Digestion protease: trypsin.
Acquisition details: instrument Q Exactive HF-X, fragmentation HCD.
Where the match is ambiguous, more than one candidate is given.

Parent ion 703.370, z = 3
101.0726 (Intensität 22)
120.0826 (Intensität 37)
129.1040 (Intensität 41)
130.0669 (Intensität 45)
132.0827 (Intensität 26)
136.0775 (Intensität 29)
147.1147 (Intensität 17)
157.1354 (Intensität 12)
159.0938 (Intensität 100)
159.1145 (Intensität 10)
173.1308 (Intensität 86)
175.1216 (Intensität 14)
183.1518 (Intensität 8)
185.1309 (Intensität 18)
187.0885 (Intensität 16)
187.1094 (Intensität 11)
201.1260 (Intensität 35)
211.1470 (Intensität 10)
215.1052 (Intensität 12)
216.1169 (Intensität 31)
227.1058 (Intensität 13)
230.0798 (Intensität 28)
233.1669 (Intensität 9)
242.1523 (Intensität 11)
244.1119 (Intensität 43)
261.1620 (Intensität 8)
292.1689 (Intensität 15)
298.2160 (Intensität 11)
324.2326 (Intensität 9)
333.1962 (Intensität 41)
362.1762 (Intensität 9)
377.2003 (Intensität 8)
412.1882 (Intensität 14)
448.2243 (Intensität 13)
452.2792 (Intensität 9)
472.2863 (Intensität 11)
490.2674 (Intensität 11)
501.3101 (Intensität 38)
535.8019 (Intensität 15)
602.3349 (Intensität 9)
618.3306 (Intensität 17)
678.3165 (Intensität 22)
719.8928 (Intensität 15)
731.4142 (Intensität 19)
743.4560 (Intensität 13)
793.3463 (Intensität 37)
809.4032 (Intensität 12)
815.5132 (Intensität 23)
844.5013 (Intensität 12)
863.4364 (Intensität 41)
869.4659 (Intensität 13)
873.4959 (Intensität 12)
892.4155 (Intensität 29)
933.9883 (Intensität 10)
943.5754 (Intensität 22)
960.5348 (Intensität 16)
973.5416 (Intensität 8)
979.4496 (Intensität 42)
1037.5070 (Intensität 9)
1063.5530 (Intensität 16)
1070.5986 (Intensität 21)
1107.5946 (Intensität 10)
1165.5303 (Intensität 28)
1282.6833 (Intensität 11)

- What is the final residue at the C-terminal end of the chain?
  Lysine [K].

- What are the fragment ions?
  147.1147  y1
333.1962  y2
448.2243  y3
678.3165  y5
793.3463  y6
892.4155  y7
979.4496  y8
1165.5303  y9
201.1260  b2
815.5132  b7
943.5754  b8
472.2863  b8++
129.1040  y1-H2O
173.1308  a2
324.2326  internal PII
101.0726  Imm-Q
136.0775  Imm-Y
159.0938  Imm-W

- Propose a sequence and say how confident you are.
  SLYKPIIQWSVDTEDWK
Probability: 99%
Likely also present: AILFSGTIAENLR, charge 2, m/z 702.91; its peaks: y1 175.1216, b2 185.1309, b3 298.2160, y5 602.3349, y8 873.4959, y10 1107.5946